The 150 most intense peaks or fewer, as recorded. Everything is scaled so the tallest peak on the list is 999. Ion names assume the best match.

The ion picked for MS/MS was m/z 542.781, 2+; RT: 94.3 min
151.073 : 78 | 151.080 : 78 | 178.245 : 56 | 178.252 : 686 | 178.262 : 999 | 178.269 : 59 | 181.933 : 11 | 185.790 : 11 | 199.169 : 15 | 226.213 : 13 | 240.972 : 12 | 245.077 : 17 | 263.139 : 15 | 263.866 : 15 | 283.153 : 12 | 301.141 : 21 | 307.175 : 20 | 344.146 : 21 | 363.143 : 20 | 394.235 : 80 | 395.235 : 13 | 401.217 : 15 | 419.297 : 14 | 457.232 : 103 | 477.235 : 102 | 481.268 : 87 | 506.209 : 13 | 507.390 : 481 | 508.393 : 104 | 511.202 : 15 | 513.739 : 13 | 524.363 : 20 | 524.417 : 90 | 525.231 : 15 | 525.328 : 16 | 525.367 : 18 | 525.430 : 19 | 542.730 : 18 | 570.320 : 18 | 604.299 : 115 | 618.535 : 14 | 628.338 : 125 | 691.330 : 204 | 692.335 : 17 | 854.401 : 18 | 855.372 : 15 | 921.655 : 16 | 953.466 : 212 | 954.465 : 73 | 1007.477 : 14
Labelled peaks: b2 245.077, b3 344.146, y3 394.235, y3 isotope 395.235, b4 457.232, y4 481.268, b5 604.299, y5 628.338, b6 691.330, b6 isotope 692.335, b7 854.401, b8 953.466, b8 isotope 954.465
Likeliest peptide: DEVIFSYVL, probability 99%
Mods: none
Chemical formula: C52H77N9O16
Calculated mass: 1083.5488 Da
Matched intensity: 26%
Bonds covered: 7 of 8
Source protein: CUE domain-containing protein 2 (CUEDC2, Q9H467)
Protein positions: 28-36
Protein's organism: Homo sapiens

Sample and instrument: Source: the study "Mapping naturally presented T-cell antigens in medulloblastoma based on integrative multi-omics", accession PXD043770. Derived from Homo sapiens. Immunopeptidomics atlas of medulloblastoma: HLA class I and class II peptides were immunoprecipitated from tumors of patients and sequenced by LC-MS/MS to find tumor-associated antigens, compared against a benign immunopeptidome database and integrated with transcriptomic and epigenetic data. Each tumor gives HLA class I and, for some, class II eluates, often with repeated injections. Sample details: material: brain tumor tissue; clinical group: medulloblastoma; extract: HLA class I immunoprecipitation (W6/32). Protease: none. Peptides were fragmented with CID and the spectra were recorded on Orbitrap Fusion Lumos.